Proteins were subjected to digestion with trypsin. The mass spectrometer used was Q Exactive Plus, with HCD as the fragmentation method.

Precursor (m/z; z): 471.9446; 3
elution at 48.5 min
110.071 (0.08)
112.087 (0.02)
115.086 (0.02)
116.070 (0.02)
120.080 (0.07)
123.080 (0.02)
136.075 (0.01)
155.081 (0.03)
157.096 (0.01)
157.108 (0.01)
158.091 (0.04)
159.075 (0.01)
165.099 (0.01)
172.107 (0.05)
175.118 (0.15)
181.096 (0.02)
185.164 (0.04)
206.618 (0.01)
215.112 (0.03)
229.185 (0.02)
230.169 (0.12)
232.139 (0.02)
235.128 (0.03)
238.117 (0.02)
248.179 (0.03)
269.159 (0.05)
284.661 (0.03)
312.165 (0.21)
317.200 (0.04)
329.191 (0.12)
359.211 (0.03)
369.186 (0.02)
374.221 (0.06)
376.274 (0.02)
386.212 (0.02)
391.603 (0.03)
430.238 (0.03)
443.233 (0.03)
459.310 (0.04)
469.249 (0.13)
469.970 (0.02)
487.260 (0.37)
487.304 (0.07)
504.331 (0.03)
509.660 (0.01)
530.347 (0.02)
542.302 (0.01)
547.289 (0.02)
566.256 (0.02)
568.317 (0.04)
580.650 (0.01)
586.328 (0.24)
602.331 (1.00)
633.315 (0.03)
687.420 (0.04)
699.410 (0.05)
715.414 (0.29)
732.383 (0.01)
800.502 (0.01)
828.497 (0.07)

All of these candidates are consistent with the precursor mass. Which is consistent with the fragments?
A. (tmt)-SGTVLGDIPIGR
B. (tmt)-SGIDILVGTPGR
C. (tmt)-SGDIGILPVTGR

Result: B, (tmt)-SGIDILVGTPGR. Per candidate, the matched b and y ions number 5 for A, 14 for B and 5 for C.

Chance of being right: 99%
Fragment annotation:
112.087: R-NH3 immonium
155.081: PG internal
157.096: VG internal
157.108: y1-H2O
158.091: y1-NH3
159.075: GT internal
165.099: y3^2
175.118: y1
206.618: y4-H2O^2
215.112: y2-NH3
230.169: intact tag
232.139: y2
235.128: y5-H2O^2
284.661: y6-H2O^2
312.165: y3-NH3
317.200: b1
329.191: y3
374.221: b2
430.238: y4
459.310: a3
469.249: y5-H2O
487.260: y5
487.304: b3
568.317: y6-H2O
586.328: y6
602.331: b4
687.420: a5
699.410: y7
715.414: b5
800.502: a6
828.497: b6